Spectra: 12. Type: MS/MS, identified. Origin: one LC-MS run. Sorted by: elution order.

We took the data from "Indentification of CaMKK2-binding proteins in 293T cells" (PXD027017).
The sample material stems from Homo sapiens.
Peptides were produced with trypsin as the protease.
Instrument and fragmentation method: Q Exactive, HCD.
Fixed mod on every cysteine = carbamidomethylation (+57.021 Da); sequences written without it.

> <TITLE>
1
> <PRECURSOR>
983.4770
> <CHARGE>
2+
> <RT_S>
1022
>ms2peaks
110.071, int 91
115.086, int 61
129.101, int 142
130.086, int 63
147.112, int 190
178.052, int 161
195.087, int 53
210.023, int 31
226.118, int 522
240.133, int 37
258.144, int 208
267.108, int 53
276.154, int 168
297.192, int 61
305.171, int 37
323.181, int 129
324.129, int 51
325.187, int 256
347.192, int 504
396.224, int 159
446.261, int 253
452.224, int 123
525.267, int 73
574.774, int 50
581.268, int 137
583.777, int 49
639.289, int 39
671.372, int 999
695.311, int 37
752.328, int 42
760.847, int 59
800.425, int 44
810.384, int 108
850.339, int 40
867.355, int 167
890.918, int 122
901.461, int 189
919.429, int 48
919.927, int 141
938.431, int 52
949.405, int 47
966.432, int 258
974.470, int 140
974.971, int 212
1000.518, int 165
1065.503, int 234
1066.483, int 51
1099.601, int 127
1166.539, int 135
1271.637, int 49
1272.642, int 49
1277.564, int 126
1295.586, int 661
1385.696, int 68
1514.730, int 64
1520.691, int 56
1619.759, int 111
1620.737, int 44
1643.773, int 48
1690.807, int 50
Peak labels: y1+ +K = 147.112, y2+ +E = 276.154, y3+ +A = 347.192, y4+ +V = 446.261, y6+ +PQ = 671.372, y7+ +E = 800.425, y8+ +T = 901.461, y9+ +V = 1000.518, y10+ +V = 1099.601, y12+ +GD = 1271.637, y13+ +N = 1385.696, y14+ +E = 1514.730, y15+ +E = 1643.773, y16++ +H = 890.918, y17++ +G = 919.429, b3+ +KGH = 323.181, b4+ +E = 452.224, b5+ +E = 581.268, b6+ +N = 695.311, b7+ +G = 752.328, b8+ +D = 867.355, b9+ +V = 966.432, b10+ +V = 1065.503, b11+ +T = 1166.539, b11++ = 583.777, b12+ +E = 1295.586, b14+ +PQ = 1520.691, b14++ = 760.847, b15+ +V = 1619.759, b15++ = 810.384, b16+ +A = 1690.807, y1-H2O+ = 129.101, y1-NH3+ = 130.086, y2-H2O+ = 258.144, b3-H2O+ = 305.171, b8-NH3+ = 850.339, b9-NH3+ = 949.405, b11-H2O++ = 574.774, b12-H2O+ = 1277.564, b12-H2O++ = 639.289, a9+ = 938.431, precursor-H2O++ = 974.470, precursor-NH3++ = 974.971, internal-GH = 195.087, internal-PQ = 226.118, internal-HE = 267.108, internal-GHE = 324.129, internal-PQV = 325.187, internal-PQVA = 396.224, internal-PQVAE = 525.267, imm H = 110.071, y12+ M+1 = 1272.642
ID: KGHEENGDVVTEPQVAEK - near certain

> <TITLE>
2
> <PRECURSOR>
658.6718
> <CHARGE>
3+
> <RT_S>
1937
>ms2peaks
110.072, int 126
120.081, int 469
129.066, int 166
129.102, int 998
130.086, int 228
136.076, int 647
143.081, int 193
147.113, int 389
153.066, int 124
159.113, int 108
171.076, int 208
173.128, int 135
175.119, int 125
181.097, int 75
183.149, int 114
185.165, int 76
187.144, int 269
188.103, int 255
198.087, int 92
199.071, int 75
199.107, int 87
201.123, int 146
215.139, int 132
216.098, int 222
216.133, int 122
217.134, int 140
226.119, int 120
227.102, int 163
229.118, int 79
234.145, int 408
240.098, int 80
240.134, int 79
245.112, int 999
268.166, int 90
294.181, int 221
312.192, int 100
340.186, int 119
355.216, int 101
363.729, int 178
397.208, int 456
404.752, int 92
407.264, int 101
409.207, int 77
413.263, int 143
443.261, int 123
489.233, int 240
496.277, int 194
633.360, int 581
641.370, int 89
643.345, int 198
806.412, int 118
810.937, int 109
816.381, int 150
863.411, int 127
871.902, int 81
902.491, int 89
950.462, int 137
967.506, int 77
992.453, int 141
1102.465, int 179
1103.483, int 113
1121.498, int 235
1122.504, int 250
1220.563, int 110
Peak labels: y1+ +K = 147.113, y2+ +F = 294.181, y3+ +L = 407.264, y5+ +PE = 633.360, y7+ +DD = 863.411, y8+ +E = 992.453, y9+ +E = 1121.498, y10+ +V = 1220.563, b4+ = 443.261, y1-H2O+ = 129.102, y1-NH3+ = 130.086, y9-H2O+ = 1103.483, b2-H2O+ = 240.134, internal-PTI = 312.192, internal-PEL = 340.186, imm F = 120.081, y9+ M+1 = 1122.504
ID: KEGKPTIVEEDDPELFK - near certain

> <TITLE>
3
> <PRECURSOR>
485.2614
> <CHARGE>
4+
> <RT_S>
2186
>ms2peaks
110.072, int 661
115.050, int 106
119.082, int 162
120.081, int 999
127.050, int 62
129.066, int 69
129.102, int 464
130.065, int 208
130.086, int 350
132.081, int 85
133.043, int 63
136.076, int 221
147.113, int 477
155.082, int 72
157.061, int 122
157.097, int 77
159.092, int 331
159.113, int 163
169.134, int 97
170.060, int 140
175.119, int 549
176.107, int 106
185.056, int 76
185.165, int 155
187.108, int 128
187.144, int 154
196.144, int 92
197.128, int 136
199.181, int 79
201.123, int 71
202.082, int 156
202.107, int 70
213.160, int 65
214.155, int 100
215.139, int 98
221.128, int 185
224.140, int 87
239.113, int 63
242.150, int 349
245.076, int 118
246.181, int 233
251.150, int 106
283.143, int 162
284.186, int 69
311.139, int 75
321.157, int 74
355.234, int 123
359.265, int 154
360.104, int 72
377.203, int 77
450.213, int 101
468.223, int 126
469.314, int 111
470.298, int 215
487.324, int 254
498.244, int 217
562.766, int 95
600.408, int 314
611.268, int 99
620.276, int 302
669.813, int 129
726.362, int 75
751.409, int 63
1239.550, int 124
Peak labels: y1+ +K = 147.113, y2+ +V = 246.181, y3+ +I = 359.265, y4+ +Q = 487.324, y5+ +I = 600.408, b2+ +VG = 157.097, b7+ = 751.409, b9++ +ED = 498.244, b10++ +E = 562.766, b11+ +D = 1239.550, b11++ = 620.276, b12++ +V = 669.813, y1-NH3+ = 130.086, y4-H2O+ = 469.314, y4-NH3+ = 470.298, b11-H2O++ = 611.268, a2+ = 129.102, internal-IQI = 355.234, internal-DED = 360.104, imm H = 110.072
ID: VGKDHTLEDEDVIQIVK - near certain

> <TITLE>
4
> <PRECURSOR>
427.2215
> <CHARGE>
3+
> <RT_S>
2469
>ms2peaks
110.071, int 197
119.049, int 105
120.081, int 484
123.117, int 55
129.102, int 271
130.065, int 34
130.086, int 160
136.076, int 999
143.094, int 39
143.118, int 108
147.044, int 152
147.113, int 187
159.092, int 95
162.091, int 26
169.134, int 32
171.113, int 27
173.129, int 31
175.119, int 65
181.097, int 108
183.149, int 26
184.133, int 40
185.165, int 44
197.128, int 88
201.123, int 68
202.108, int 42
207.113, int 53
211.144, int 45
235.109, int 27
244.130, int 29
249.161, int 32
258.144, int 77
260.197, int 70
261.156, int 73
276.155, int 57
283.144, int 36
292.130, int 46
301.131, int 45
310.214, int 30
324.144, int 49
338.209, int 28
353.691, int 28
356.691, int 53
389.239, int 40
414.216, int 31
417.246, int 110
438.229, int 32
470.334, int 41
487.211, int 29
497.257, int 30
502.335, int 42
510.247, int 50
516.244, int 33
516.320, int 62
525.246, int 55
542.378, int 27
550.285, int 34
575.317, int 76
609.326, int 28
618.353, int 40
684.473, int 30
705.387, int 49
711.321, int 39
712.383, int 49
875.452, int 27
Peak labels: y1+ +K = 147.113, y2+ +E = 276.155, y3+ +L = 389.239, y4+ +W = 575.317, y5+ +H = 712.383, y5++ = 356.691, y6+ +Y = 875.452, y6++ = 438.229, b2+ +YQ = 292.130, y1-H2O+ = 129.102, y1-NH3+ = 130.086, y2-H2O+ = 258.144, y8-NH3++ = 550.285, internal-YH = 301.131, internal-HW = 324.144, internal-LYH = 414.216, internal-YHW = 487.211, imm H = 110.071, imm Y = 136.076, imm W = 159.092
ID: YQLYHWLEK - near certain

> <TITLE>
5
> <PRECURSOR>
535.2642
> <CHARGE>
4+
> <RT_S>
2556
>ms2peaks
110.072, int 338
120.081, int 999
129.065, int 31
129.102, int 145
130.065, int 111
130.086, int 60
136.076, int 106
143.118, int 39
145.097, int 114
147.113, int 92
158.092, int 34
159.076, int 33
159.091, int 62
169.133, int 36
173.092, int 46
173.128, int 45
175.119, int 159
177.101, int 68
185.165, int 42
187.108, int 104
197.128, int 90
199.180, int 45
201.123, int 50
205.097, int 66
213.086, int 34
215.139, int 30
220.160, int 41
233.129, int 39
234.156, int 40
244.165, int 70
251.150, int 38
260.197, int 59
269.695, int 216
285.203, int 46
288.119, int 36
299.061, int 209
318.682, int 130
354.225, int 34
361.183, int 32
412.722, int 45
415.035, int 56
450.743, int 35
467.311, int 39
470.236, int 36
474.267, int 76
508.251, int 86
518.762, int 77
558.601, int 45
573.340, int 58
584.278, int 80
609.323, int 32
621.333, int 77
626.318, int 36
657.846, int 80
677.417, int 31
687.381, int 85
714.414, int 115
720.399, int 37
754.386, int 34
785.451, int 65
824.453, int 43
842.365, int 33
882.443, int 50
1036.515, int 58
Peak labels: y1+ +R = 175.119, y4+ +AVE = 474.267, y5+ +V = 573.340, y6+ +N = 687.381, y7++ +H = 412.722, y8++ +D = 470.236, y9+ +P = 1036.515, y9++ = 518.762, y14+++ = 558.601, b2+ +FG = 205.097, y1-NH3+ = 158.092, a2+ = 177.101, internal-PD = 213.086, internal-LH = 251.150, imm H = 110.072, imm F = 120.081
ID: FGFLHEEELPDHNVAVER - near certain

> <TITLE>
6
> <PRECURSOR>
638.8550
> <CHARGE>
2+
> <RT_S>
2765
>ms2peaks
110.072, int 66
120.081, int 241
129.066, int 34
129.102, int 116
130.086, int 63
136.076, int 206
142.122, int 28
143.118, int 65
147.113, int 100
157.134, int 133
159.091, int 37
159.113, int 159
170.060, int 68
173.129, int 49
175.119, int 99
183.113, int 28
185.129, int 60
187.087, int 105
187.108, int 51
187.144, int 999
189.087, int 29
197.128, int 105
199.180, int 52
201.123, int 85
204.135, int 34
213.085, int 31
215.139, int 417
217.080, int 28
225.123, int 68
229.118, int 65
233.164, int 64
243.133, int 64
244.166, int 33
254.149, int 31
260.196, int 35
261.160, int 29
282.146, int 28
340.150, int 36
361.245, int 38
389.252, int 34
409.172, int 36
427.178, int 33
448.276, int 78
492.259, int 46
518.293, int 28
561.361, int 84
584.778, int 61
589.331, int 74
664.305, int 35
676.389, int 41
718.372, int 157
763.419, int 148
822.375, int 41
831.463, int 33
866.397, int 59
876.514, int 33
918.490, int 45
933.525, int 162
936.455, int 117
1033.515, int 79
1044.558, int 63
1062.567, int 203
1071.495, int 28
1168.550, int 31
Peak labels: y1+ +K = 147.113, y2+ +I = 260.196, y3+ +T = 361.245, y4+ +S = 448.276, y5+ +L = 561.361, y6+ +D = 676.389, y7+ +S = 763.419, y9+ +GL = 933.525, y10+ +E = 1062.567, b2+ +TL = 215.139, y1-H2O+ = 129.102, y1-NH3+ = 130.086, y10-H2O+ = 1044.558, b2-H2O+ = 197.128, a2+ = 187.144, internal-LS-CO = 173.129, internal-LS-H2O = 183.113, internal-ST = 189.087, internal-LS = 201.123, internal-LE-H2O = 225.123, internal-DL = 229.118, internal-LE = 243.133
ID: TLEGLSDLSTIK - near certain

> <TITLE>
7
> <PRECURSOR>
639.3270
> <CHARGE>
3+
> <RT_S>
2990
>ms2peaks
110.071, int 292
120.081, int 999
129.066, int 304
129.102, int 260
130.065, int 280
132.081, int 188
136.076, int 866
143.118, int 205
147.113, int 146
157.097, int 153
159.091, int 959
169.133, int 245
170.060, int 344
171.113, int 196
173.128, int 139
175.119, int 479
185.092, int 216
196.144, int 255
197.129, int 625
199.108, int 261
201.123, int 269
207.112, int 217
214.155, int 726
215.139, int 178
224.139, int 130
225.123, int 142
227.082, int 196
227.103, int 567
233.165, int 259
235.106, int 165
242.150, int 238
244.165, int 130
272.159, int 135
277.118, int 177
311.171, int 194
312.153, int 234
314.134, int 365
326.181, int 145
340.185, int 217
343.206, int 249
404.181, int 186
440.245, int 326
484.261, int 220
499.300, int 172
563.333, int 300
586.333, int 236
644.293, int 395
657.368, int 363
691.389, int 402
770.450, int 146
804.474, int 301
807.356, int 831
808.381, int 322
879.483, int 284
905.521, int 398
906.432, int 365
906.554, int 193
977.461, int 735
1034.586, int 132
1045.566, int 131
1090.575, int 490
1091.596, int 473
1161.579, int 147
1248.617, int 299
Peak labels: y1+ +R = 175.119, y4+ +HAT = 484.261, y5+ +C = 644.293, y6+ +Y = 807.356, y6++ = 404.181, y7+ +V = 906.432, y8+ +A = 977.461, y10+ +AL = 1161.579, y11+ +S = 1248.617, b2+ +QI = 242.150, y5-NH3++ = 314.134, b2-H2O+ = 224.139, b2-NH3+ = 225.123, b3-H2O+ = 311.171, b3-NH3+ = 312.153, a2+ = 214.155, internal-LSA = 272.159, internal-PEL = 340.185, imm H = 110.071, imm Y = 136.076
ID: QISPELSALAVYCHATR - near certain
Another precursor seems to contribute: WGQTLQFQLR/2 at m/z 638.85, with y4+ = 563.333, y5+ = 691.389, y6+ = 804.474, y7+ = 905.521

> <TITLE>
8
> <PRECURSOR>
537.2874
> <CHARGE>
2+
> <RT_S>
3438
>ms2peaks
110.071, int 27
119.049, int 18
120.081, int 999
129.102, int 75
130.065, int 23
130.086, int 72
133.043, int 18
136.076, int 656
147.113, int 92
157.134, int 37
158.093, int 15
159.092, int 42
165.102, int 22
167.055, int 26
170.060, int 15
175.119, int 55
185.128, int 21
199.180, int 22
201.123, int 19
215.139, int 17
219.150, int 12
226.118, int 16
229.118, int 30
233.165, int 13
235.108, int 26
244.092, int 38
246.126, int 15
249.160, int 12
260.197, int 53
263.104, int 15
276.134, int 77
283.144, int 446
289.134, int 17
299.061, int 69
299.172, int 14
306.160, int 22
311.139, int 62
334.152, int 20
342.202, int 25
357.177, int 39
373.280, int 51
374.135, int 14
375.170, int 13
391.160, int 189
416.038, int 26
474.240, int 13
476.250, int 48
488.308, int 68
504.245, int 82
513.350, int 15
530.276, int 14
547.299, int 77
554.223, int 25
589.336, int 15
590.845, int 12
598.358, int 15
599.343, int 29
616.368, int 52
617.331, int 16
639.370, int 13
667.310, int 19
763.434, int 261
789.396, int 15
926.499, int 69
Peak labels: y1+ +K = 147.113, y2+ +I = 260.197, y3+ +L = 373.280, y4+ +D = 488.308, y5+ +Q = 616.368, y6+ +F = 763.434, y7+ +Y = 926.499, b2+ +FY = 311.139, y1-H2O+ = 129.102, y1-NH3+ = 130.086, y5-H2O+ = 598.358, y5-NH3+ = 599.343, a2+ = 283.144, internal-DL-CO = 201.123, internal-DL = 229.118, internal-QD = 244.092, internal-FQ = 276.134, internal-DLI = 342.202, internal-QDL = 357.177, internal-FQD = 391.160, internal-FQDL = 504.245, internal-YFQD = 554.223, imm F = 120.081, imm Y = 136.076
ID: FYFQDLIK - near certain

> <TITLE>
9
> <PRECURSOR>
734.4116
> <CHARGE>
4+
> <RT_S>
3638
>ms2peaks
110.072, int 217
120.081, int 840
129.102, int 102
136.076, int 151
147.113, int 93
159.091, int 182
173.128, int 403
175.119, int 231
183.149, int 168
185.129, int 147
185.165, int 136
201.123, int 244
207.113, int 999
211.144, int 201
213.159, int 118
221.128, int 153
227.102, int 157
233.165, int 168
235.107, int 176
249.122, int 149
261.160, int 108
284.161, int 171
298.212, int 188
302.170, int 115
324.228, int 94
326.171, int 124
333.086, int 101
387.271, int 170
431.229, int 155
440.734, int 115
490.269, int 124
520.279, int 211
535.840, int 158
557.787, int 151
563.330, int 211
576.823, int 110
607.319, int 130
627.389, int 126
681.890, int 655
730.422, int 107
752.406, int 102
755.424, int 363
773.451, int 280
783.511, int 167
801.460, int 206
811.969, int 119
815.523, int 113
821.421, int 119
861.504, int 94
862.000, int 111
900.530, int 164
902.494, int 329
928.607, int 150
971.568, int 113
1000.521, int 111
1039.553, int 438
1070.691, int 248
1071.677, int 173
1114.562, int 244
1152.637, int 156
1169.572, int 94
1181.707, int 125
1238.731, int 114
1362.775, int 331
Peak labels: y1+ +R = 175.119, y3+ +VI = 387.271, y7+ = 773.451, y8+ +E = 902.494, y9+ +H = 1039.553, y9++ = 520.279, y10+ +L = 1152.637, y10++ = 576.823, y12+ +PL = 1362.775, y12++ = 681.890, y13++ +F = 755.424, y14++ +I = 811.969, y15++ +V = 861.504, b2+ +SF = 235.107, b9+ = 1000.521, b10+ +N = 1114.562, b10++ = 557.787, b11++ +V = 607.319, a2+ = 207.113, internal-PL-CO = 183.149, internal-AL = 185.129, internal-VI-CO = 185.165, internal-PL = 211.144, internal-VI = 213.159, internal-IF-CO = 233.165, internal-IF = 261.160, internal-PLL = 324.228, imm H = 110.072, imm F = 120.081, y15++ M+1 = 862.000
ID: SFQAERPALNVVIFPLLHEGLTDVIR - near certain

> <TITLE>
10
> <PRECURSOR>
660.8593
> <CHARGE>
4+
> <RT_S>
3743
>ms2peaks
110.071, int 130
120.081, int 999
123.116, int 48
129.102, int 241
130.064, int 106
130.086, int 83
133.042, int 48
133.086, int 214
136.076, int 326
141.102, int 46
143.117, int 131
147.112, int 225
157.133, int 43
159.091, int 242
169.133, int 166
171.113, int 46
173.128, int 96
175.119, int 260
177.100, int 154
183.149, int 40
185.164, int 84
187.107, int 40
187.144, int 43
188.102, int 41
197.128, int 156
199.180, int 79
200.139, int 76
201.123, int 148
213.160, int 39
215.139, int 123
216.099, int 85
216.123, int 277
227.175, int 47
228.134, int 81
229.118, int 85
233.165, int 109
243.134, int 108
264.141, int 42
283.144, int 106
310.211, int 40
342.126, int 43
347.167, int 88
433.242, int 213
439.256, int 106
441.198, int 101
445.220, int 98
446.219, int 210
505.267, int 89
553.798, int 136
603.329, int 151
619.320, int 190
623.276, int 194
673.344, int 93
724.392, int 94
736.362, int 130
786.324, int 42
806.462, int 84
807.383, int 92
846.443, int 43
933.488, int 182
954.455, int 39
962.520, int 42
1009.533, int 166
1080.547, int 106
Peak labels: y1+ +K = 147.112, y5+ = 433.242, y6+ +W = 619.320, y8+ +NI = 846.443, y9+ +S = 933.488, y10+ +F = 1080.547, b9+ = 1009.533, b9++ = 505.267, b10++ +P = 553.798, b11++ +V = 603.329, b13++ +LE = 724.392, y1-H2O+ = 129.102, y1-NH3+ = 130.086, internal-PVL = 310.211, internal-PVLE = 439.256, imm H = 110.071, imm F = 120.081, imm W = 159.091
ID: KLDHISESVPVLELFSNIWGAGTK - very likely

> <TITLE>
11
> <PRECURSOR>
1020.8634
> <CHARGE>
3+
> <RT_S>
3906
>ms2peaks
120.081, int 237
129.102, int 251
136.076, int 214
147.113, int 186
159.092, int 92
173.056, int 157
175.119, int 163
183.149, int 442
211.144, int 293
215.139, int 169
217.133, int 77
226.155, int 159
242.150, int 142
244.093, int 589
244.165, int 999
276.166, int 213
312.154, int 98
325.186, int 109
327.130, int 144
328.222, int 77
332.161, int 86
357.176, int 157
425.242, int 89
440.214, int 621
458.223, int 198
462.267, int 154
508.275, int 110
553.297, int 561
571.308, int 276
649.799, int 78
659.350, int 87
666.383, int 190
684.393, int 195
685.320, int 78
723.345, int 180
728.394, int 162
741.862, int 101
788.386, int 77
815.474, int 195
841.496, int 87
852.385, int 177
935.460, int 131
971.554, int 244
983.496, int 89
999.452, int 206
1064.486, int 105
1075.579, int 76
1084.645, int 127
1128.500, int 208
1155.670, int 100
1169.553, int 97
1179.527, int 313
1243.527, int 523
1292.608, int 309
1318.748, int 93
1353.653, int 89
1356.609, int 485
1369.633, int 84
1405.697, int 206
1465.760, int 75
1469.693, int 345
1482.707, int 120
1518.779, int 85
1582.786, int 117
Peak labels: y1+ +K = 147.113, y2+ +P = 244.165, y8+ = 815.474, y10+ +GV = 971.554, y11+ +L = 1084.645, y12+ +A = 1155.670, y13+ +Y = 1318.748, y14+ +M(+15.99) = 1465.760, b2+ +LP = 211.144, b10+ = 1169.553, b13+ +LEA = 1482.707, y1-H2O+ = 129.102, y2-H2O+ = 226.155, a2+ = 183.149, internal-ALG = 242.150, internal-PFS = 332.161, imm F = 120.081, imm Y = 136.076
ID: LPPFSYAYTELEAIM(+15.99)YALGVGASIKDPK - very likely

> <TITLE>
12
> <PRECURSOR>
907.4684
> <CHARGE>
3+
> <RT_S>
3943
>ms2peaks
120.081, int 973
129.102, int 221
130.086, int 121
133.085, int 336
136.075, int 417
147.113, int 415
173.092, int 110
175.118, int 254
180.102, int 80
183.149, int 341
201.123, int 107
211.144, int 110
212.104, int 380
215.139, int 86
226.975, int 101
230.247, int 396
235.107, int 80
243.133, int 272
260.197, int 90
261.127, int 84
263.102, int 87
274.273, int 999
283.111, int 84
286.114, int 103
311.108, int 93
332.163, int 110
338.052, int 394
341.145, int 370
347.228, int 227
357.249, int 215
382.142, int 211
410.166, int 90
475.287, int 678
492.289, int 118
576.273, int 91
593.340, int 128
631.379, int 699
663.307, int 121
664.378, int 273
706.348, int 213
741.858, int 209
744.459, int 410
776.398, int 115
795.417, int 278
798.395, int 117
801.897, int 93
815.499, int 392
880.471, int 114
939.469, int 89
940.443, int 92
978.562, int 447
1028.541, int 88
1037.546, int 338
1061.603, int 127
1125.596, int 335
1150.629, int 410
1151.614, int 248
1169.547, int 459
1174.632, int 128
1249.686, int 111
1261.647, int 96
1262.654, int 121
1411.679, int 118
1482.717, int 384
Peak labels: y1+ +K = 147.113, y2+ +I = 260.197, y3+ +S = 347.228, y5+ +GA = 475.287, y7+ +GV = 631.379, y8+ +L = 744.459, y9+ +A = 815.499, y10+ +Y = 978.562, y11+ +M(+15.99) = 1125.596, b2+ +LP = 211.144, b7+ = 776.398, b8+ +Y = 939.469, b10+ +TE = 1169.547, b12+ +LE = 1411.679, b13+ +A = 1482.717, y1-H2O+ = 129.102, y1-NH3+ = 130.086, y4-NH3++ = 201.123, y11-CH4SO+ = 1061.603, a2+ = 183.149, internal-EL-CO = 215.139, internal-FS = 235.107, internal-EL = 243.133, internal-IM(+15.99) = 261.127, internal-M(+15.99)Y-CO = 283.111, internal-M(+15.99)Y = 311.108, internal-PFS = 332.163, internal-M(+15.99)YA = 382.142, imm F = 120.081, imm Y = 136.075
ID: LPPFSYAYTELEAIM(+15.99)YALGVGASIK - near certain